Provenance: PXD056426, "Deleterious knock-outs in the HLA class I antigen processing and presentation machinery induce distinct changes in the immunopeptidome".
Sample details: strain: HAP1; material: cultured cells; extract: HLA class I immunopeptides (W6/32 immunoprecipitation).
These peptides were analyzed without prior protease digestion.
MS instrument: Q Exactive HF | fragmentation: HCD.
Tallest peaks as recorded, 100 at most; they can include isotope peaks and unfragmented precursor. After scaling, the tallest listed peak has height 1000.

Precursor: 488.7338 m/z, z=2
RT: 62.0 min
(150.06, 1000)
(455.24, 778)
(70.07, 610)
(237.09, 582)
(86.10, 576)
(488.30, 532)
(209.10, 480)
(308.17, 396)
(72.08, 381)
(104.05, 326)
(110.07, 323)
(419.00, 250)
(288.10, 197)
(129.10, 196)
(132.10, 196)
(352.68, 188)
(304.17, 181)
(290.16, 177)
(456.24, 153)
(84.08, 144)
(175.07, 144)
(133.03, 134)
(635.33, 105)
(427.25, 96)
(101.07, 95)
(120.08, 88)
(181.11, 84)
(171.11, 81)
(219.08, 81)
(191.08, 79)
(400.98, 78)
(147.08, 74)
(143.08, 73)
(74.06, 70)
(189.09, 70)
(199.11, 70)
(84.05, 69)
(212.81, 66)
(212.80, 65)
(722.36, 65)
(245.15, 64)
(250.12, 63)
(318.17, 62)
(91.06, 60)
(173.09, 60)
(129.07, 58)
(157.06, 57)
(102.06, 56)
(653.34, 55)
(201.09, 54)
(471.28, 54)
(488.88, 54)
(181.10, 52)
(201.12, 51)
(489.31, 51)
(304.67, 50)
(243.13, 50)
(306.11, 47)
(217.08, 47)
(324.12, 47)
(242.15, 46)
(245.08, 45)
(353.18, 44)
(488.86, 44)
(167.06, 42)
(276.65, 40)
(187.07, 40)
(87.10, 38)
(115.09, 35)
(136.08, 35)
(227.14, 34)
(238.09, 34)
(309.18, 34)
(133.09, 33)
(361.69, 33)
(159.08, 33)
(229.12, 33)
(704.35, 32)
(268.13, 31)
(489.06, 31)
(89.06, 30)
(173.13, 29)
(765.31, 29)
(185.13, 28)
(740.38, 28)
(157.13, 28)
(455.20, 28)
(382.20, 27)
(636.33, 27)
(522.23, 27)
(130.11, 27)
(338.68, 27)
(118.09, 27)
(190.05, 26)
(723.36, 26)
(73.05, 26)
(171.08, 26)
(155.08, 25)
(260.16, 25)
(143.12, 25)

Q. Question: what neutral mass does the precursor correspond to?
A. Evaluating 2 × (m/z − 1.00728) gives 975.453 Da.

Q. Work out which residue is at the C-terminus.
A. The residue is methionine (M).

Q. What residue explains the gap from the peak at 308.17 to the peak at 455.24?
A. Spacing 147.07 -> phenylalanine (F), residue mass 147.07.

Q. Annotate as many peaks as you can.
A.
70.07 → immonium P
72.08 → immonium V
74.06 → immonium T
104.05 → immonium M
110.07 → immonium H
120.08 → immonium F
143.12 → internal AV-28
147.08 → internal SS-28
150.06 → y1
157.06 → internal SS-18
171.08 → internal TS-18
171.11 → internal AV
175.07 → internal SS
181.10 → internal PT-18
181.11 → a2
189.09 → internal TS
199.11 → internal PT
209.10 → b2
219.08 → y2-18
237.09 → y2
238.09 → y2+i
276.65 → b5^2
290.16 → b3-18
306.11 → y3-18
308.17 → b3
309.18 → b3+i
318.17 → b6-18^2
324.12 → y3
361.69 → b7-18^2
427.25 → a4
455.24 → b4
456.24 → b4+i
522.23 → y5
635.33 → b6-18
636.33 → b6-18+i
653.34 → b6
722.36 → b7-18
723.36 → b7-18+i
740.38 → b7

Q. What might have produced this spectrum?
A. HAVFPTSSM, high

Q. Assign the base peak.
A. You are looking at y1 at m/z 150.06, which corresponds to the last residue (M), charge 1+.

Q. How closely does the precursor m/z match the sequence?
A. With a calculated m/z of 488.7315, the error comes to +4.8 ppm.

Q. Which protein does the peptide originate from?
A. Beta-adducin (ADD2, P35612), residues 99 to 107.